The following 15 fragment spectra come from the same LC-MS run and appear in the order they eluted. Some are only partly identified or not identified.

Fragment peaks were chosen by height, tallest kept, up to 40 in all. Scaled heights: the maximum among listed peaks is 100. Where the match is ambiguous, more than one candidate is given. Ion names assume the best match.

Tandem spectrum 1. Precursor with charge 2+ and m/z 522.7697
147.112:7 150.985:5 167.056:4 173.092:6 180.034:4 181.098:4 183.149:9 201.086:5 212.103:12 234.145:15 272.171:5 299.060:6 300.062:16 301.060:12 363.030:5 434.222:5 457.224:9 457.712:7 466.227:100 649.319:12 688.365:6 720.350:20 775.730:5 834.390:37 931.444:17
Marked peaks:
147.112: y(1)
173.092: AE-CO internal
183.149: a(2)
201.086: AE internal
212.103: PN internal
234.145: y(2)
434.222: y(4)
457.224: y(9)-H2O²⁺
457.712: y(9)-NH3²⁺
466.227: y(9)²⁺
649.319: y(6)
720.350: y(7)
834.390: y(8)
931.444: y(9)
Call: IPNASQAESK, 99%
Modifications: none; Chemical formula: C43H73N13O17

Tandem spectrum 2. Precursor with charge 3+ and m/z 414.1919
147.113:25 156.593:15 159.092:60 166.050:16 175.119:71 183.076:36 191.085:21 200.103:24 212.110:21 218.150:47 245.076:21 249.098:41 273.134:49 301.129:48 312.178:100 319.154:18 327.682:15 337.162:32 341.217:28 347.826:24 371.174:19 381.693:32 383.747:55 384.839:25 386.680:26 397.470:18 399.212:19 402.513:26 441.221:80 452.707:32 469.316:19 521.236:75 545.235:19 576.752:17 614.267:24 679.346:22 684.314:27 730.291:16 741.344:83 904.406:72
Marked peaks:
156.593: y(2)²⁺
159.092: immonium W
175.119: y(1)
183.076: b(2)-NH3
200.103: b(2)
212.110: y(3)-H2O²⁺
273.134: HY-CO internal
301.129: HY internal
312.178: y(2)
319.154: b(3)-H2O
337.162: b(3)
347.826: y(8)³⁺
371.174: y(6)²⁺
441.221: y(3)
452.707: y(7)²⁺
521.236: y(8)²⁺
576.752: y(9)-NH3²⁺
614.267: b(6)
684.314: y(5)
741.344: y(6)
904.406: y(7)
Call: AQHYGGWEHR, 99%
Modifications: none; Chemical formula: C55H73N19O15

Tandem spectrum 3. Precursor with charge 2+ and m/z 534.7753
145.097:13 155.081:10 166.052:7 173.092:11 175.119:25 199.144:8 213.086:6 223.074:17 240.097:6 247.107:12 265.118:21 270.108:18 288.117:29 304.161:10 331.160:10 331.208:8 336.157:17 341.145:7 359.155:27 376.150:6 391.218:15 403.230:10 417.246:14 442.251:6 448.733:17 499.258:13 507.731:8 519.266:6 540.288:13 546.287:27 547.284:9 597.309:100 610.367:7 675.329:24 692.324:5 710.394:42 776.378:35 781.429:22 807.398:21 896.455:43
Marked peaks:
145.097: a(2)
155.081: b(2)-H2O
173.092: b(2)
175.119: y(1)
270.108: b(3)-H2O
288.117: b(3)
331.160: a(4)
341.145: b(4)-H2O
359.155: b(4)
391.218: y(7)²⁺
403.230: y(3)
448.733: y(8)²⁺
499.258: y(9)²⁺
540.288: y(4)
597.309: y(5)
710.394: y(6)
781.429: y(7)
896.455: y(8)
Call: ATDAIGHLDR, 99%
Modifications: none; Chemical formula: C44H73N15O16

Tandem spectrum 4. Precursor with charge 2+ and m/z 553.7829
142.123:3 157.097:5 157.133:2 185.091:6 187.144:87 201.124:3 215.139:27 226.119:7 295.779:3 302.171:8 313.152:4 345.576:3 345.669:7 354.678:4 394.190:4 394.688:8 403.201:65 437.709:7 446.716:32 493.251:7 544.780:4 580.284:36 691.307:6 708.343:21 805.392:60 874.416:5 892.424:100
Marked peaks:
157.097: SP-CO internal
185.091: SP internal
187.144: a(2)
201.124: IS internal
215.139: b(2)
226.119: PQ internal
302.171: b(3)
313.152: SPQ internal
345.669: y(6)-H2O²⁺
354.678: y(6)²⁺
394.688: y(7)-NH3²⁺
403.201: y(7)²⁺
437.709: y(8)-H2O²⁺
446.716: y(8)²⁺
493.251: y(4)
544.780: precursor-H2O²⁺
580.284: y(5)
708.343: y(6)
805.392: y(7)
874.416: y(8)-H2O
892.424: y(8)
Call: TISPQSGNFR, 99%
Modifications: none; Chemical formula: C47H75N15O16

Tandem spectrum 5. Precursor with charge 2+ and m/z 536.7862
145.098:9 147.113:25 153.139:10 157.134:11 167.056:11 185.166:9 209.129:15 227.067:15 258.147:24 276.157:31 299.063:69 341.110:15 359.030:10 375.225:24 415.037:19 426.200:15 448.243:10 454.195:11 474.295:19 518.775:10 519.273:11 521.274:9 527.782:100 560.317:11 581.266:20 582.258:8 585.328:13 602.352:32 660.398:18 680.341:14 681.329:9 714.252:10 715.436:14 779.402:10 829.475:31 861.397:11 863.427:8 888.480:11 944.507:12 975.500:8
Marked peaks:
147.113: y(1)
227.067: b(2)-NH3
258.147: y(2)-H2O
276.157: y(2)
341.110: b(4)-NH3
375.225: y(3)
454.195: b(5)-NH3
474.295: y(4)
527.782: precursor-H2O²⁺
581.266: b(6)-H2O
582.258: b(6)-NH3
585.328: y(5)-NH3
602.352: y(5)
680.341: b(7)-H2O
681.329: b(7)-NH3
715.436: y(6)
779.402: b(8)-H2O
829.475: y(8)
944.507: y(9)
Call: QDGGLQVVEK, 99%
Modifications: none; Chemical formula: C45H77N13O17

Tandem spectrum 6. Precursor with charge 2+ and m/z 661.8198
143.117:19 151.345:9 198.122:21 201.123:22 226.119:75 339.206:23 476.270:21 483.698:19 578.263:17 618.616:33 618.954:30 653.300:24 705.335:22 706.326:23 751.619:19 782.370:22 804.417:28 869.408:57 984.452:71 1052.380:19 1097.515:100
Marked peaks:
198.122: a(2)
226.119: b(2)
339.206: b(3)
653.300: precursor-NH3²⁺
782.370: y(7)
869.408: y(8)
984.452: y(9)
1097.515: y(10)
Call: PQLDSTSFANSR, 90%
Modifications: none; Chemical formula: C55H87N17O21

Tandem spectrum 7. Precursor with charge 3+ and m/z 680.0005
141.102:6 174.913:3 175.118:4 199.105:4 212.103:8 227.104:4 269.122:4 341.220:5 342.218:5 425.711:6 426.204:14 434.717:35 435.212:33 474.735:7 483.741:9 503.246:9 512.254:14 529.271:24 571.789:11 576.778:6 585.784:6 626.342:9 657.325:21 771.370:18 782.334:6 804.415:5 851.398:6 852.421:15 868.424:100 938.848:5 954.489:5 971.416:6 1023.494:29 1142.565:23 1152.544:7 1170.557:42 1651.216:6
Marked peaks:
175.118: y(1)
199.105: PE-CO internal
212.103: PN internal
227.104: PE internal
269.122: PNG internal
425.711: y(9)-H2O²⁺
426.204: y(9)-NH3²⁺
434.717: y(9)²⁺
474.735: b(12)-H2O²⁺
483.741: b(12)²⁺
503.246: b(13)-H2O²⁺
512.254: b(13)²⁺
529.271: y(5)
576.778: b(14)-H2O²⁺
585.784: b(14)²⁺
626.342: b(8)
657.325: y(7)
771.370: y(8)
851.398: y(9)-NH3
852.421: b(10)
868.424: y(9)
1023.494: b(13)
1142.565: a(14)
1152.544: b(14)-H2O
1170.557: b(14)
Call: GLGR[+14.0157]GGGGPEGGGFPNGAGPAER, 35%

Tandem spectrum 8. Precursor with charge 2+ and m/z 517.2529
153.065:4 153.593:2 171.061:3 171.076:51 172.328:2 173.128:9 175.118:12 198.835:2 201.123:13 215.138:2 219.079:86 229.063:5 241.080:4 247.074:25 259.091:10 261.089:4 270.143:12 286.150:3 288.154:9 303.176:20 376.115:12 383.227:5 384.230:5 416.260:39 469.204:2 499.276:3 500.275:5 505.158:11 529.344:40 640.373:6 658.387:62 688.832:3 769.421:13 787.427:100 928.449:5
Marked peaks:
175.118: y(1)
219.079: a(2)
229.063: b(2)-H2O
241.080: EE-H2O internal
247.074: b(2)
259.091: EE internal
261.089: ME internal
286.150: y(2)-NH3
303.176: y(2)
376.115: b(3)
416.260: y(3)
505.158: b(4)
529.344: y(4)
640.373: y(5)-H2O
658.387: y(5)
769.421: y(6)-H2O
787.427: y(6)
Call: DMEEIIQR, 99%
Modifications: none; Chemical formula: C42H72N12O16S

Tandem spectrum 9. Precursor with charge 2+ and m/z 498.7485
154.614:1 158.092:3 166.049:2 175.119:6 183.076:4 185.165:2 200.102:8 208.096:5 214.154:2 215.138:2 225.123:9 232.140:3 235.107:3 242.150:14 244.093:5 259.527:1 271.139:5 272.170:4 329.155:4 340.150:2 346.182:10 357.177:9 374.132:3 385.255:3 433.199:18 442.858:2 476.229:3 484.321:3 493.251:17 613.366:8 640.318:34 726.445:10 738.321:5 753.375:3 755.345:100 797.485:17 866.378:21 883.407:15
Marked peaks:
158.092: y(1)-NH3
175.119: y(1)
214.154: a(2)
225.123: b(2)-NH3
232.140: y(2)
242.150: b(2)
244.093: QD internal
329.155: y(3)-NH3
340.150: b(3)-NH3
346.182: y(3)
357.177: b(3)
433.199: y(7)-H2O²⁺
476.229: y(4)-NH3
493.251: y(4)
640.318: y(5)
738.321: y(6)-NH3
755.345: y(6)
866.378: y(7)-NH3
883.407: y(7)
Call: LQDFFNGR, 99%
Modifications: none; Chemical formula: C45H65N13O13

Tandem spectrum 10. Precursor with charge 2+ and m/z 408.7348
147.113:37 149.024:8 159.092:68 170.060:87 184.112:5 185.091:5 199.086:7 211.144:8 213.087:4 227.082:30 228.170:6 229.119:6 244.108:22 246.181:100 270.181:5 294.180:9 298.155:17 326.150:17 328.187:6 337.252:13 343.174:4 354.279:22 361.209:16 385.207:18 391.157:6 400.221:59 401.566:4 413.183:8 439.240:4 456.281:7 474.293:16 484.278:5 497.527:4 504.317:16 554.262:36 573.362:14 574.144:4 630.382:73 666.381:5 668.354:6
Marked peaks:
147.113: y(1)
159.092: immonium W
228.170: y(2)-H2O
229.119: ID internal
244.108: b(2)
246.181: y(2)
270.181: GVI internal
328.187: VID internal
343.174: b(3)
361.209: y(3)
385.207: GVID internal
400.221: precursor-NH3²⁺
456.281: y(4)-H2O
474.293: y(4)
573.362: y(5)
630.382: y(6)
Call: WGVIDVK, 99%
Modifications: none; Chemical formula: C39H61N9O10

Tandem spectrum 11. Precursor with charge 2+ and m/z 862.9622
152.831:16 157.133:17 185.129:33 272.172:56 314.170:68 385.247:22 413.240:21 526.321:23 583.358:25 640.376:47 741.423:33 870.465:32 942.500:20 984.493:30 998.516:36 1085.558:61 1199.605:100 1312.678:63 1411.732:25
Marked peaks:
157.133: a(2)
185.129: b(2)
272.172: y(2)
314.170: b(3)
413.240: b(4)
526.321: b(5)
583.358: y(5)
640.376: b(6)
741.423: y(7)
870.465: y(8)
984.493: b(9)
998.516: y(9)
1085.558: b(10)
1199.605: y(11)
1312.678: y(12)
1411.732: y(13)
Call: ALEVLNSQETGPTLPR, 99%
Modifications: none; Chemical formula: C74H125N21O26

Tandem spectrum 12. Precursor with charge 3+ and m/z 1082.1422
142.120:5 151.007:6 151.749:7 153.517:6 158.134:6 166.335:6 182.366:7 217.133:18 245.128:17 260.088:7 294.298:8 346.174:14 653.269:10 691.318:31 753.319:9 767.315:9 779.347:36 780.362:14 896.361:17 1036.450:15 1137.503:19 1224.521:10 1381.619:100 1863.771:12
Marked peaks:
217.133: PF-CO internal
245.128: PF internal
260.088: SDG internal
346.174: PTF internal
653.269: b(5)
691.318: y(12)²⁺
767.315: b(6)
779.347: y(6)
896.361: b(7)
1036.450: y(9)
1137.503: y(10)
1224.521: b(10)-NH3
1381.619: y(12)
1863.771: b(16)
Call: PNYFMNEPTFYTSDGVPFTAADPDYQEK, 90%
Modifications: none; Chemical formula: C148H202N32O49S

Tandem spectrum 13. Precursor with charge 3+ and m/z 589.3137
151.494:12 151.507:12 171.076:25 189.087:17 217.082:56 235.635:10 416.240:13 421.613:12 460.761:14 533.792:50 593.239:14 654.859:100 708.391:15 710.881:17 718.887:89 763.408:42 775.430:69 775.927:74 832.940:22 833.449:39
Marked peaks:
189.087: a(2)
217.082: b(2)
533.792: y(9)²⁺
654.859: y(11)²⁺
718.887: y(12)²⁺
763.408: y(7)
775.430: y(13)²⁺
775.927: y(13)²⁺ iso1
832.940: y(14)²⁺
833.449: y(14)²⁺ iso1
Call: TDLQELFRPFGSISR, 90%
Modifications: none; Chemical formula: C79H124N22O24

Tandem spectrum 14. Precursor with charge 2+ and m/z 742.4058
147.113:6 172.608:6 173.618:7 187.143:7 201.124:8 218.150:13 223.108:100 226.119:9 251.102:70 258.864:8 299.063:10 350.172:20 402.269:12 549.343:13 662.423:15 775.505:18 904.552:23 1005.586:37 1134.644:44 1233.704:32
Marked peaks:
147.113: y(1)
201.124: y(2)-NH3
218.150: y(2)
223.108: a(2)
251.102: b(2)
350.172: b(3)
402.269: y(4)
549.343: y(5)
662.423: y(6)
775.505: y(7)
904.552: y(8)
1005.586: y(9)
1134.644: y(10)
1233.704: y(11)
Call: SYVETELIFALAK, 99%
Modifications: none; Chemical formula: C70H110N14O21

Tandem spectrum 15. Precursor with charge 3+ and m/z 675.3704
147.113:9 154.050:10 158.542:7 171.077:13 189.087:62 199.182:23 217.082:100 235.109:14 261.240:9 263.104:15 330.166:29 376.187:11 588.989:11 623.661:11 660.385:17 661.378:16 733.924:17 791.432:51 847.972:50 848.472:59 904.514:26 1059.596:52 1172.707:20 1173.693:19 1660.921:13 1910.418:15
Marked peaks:
147.113: y(1)
189.087: a(2)
217.082: b(2)
235.109: DF-CO internal
263.104: DF internal
330.166: b(3)
376.187: IDF internal
660.385: y(12)²⁺
733.924: y(13)²⁺
791.432: y(14)²⁺
847.972: y(15)²⁺
848.472: y(15)²⁺ iso1
904.514: y(16)²⁺
1059.596: y(10)
Call: SEIIDFFLGASLKDEVLK, 90%
Modifications: none; Chemical formula: C94H150N20O29

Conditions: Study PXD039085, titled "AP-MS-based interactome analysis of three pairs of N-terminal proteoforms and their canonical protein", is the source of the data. Sample source (organism): Homo sapiens. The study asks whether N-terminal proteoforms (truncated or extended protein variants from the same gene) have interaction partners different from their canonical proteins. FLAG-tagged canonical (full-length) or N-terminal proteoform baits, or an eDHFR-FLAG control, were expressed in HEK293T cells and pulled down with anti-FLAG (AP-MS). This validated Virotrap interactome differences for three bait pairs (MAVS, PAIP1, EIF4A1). Sample details: strain: HEK293T; material: cells (anti-FLAG pull-down from lysate); treatment: bait PAIP1-FLAG canonical (full-length). Proteolysis was carried out with trypsin. Fragment spectra were generated by HCD and measured on Q Exactive HF.